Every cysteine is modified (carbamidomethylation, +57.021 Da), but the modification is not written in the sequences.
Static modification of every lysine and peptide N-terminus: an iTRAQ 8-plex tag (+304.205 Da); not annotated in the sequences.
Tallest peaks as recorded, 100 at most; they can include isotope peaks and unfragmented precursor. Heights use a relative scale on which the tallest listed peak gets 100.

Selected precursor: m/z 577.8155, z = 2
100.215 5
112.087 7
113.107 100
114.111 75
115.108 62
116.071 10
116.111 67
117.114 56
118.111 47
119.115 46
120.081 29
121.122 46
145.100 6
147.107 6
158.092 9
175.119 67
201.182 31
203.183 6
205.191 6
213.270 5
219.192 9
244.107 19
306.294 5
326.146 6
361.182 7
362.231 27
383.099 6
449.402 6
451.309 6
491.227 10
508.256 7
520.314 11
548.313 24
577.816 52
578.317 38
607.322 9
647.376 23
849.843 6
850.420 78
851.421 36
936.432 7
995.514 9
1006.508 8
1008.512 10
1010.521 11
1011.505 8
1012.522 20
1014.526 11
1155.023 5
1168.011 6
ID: GWVFGER
Posterior probability: 0.95
Formula: C47[13C]7H79N14[15N]O13 | Calculated mass: 1153.6187 Da | Bonds covered: 5 of 6 | Neutral mass: 1153.616 Da
Peak annotations:
ion	m/z
tag reporter	113.107
tag reporter	114.111
tag reporter	116.111
y1	175.119
tag reporter	115.108
tag reporter	117.114
parent++	577.816
tag reporter	118.111
tag reporter	121.122
tag reporter	119.115
parent++ isotope	578.317
b1	362.231
b2	548.313
b3	647.376
a2	520.314
y4-NH3	491.227
y1-NH3	158.092
y5	607.322
y3	361.182
y4	508.256
imm R-NH3	112.087

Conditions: Species sampled: Prorocentrum donghaiense. Enzyme: trypsin. Precursors were fragmented using HCD; instrument: Q Exactive.